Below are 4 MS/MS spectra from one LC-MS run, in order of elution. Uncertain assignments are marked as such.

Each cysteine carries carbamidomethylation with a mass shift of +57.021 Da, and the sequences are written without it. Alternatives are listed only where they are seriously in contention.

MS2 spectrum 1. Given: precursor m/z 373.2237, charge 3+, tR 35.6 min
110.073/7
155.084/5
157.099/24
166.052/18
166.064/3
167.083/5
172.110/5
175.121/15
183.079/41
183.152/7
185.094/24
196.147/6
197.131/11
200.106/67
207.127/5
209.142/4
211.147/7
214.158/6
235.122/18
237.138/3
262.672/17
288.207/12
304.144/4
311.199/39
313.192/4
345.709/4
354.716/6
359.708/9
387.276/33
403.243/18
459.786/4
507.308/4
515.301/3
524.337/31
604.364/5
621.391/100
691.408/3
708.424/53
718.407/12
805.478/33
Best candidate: AQLPSPHVLR
Match confidence: 0.99
Modified residues: none
Elemental formula: C50H84N16O13
Protein match: Tubulin monoglycylase TTLL3 (TTLL3, Q9Y4R7)
Residues whose order the peaks leave open: A1-Q2
Peak identities: 110.073: immonium H; 157.099: int PS-CO; 167.083: int PS-H2O; 172.110: a(2)+; 175.121: y(1)+; 183.079: b(2)-NH3+; 183.152: int LP-CO; 185.094: int PS; 200.106: b(2)+; 207.127: int PH-CO; 209.142: int HV-CO; 211.147: int LP; 235.122: int PH; 237.138: int HV; 262.672: y(4)++; 288.207: y(2)+; 311.199: y(5)++; 313.192: b(3)+; 345.709: y(6)-H2O++; 354.716: y(6)++; 387.276: y(3)+; 403.243: y(7)++; 459.786: y(8)++; 507.308: y(4)-NH3+; 515.301: y(9)-NH3++; 524.337: y(4)+; 604.364: y(5)-NH3+; 621.391: y(5)+; 708.424: y(6)+; 805.478: y(7)+

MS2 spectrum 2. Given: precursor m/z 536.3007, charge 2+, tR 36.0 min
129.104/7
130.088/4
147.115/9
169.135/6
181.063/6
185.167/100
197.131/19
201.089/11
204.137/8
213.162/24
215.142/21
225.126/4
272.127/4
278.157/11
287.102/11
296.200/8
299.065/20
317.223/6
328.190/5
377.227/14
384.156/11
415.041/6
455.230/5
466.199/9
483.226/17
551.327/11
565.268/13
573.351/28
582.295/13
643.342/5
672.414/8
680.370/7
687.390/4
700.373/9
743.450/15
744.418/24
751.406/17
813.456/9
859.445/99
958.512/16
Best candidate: LVN(deam)GNPVVMK
Match confidence: 0.99
Modified residues: deamidation on N3
Elemental formula: C47H82N12O14S
Protein match: Tubulin monoglycylase TTLL3 (TTLL3, Q9Y4R7)
Residues whose order the peaks leave open: P6-V7
Peak identities: 129.104: y(1)-H2O+; 130.088: y(1)-NH3+; 147.115: y(1)+; 169.135: int PV-CO; 185.167: a(2)+; 197.131: int PV; 213.162: b(2)+; 272.127: int VN(deam)G; 278.157: y(2)+; 287.102: int N(deam)GN; 296.200: int PVV; 328.190: b(3)+; 377.227: y(3)+; 384.156: int N(deam)GNP; 573.351: y(5)+; 687.390: y(6)+; 744.418: y(7)+; 859.445: y(8)+; 958.512: y(9)+

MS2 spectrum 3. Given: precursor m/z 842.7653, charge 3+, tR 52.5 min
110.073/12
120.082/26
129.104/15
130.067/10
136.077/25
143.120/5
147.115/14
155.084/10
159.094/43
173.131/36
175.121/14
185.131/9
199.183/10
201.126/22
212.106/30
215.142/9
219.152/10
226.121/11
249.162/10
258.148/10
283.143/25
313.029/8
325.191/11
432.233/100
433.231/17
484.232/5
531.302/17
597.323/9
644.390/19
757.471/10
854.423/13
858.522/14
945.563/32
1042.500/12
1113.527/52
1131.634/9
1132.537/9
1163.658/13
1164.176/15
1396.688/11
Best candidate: FQAHLQEMGAPNAWSTIIVPGMK
Match confidence: 0.99
Modified residues: none
Elemental formula: C114H176N30O31S2
Protein match: Tubulin monoglycylase TTLL3 (TTLL3, Q9Y4R7)
Residues whose order the peaks leave open: F1-H4, Q6-E7, M8-G9, P11-A13, P20-M22
Peak identities: 110.073: immonium H; 120.082: immonium F; 129.104: y(1)-H2O+; 147.115: y(1)+; 155.084: int PG; 159.094: immonium W; 212.106: int PN; 215.142: int TI; 226.121: int GAP; 283.143: int APN; 432.233: y(4)+; 484.232: b(4)+; 531.302: y(5)+; 597.323: b(5)+; 644.390: y(6)+; 757.471: y(7)+; 854.423: b(7)+; 858.522: y(8)+; 945.563: y(9)+; 1042.500: b(9)+; 1113.527: b(10)+; 1131.634: y(10)+

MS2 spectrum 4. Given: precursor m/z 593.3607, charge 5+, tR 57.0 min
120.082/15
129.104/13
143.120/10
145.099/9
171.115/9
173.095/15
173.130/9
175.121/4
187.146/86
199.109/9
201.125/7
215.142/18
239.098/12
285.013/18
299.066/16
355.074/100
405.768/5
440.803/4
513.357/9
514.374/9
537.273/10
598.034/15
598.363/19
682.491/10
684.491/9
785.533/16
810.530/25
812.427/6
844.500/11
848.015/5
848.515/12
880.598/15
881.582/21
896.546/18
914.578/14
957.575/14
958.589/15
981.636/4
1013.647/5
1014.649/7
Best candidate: TLPTAKVFISLPPNLDFKVAPSILKPR
Match confidence: 0.60
Peak identities: 120.082: immonium F; 175.121: y(1)+; 187.146: a(2)+; 215.142: b(2)+; 405.768: y(7)++; 513.357: y(4)+; 537.273: int PPNLD; 598.034: y(16)+++; 598.363: y(16)+++ 13C; 810.530: y(7)+; 848.015: y(15)++; 896.546: y(16)++

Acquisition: Sample organism: Homo sapiens. The digesting enzyme was trypsin. Fragmentation was done with HCD.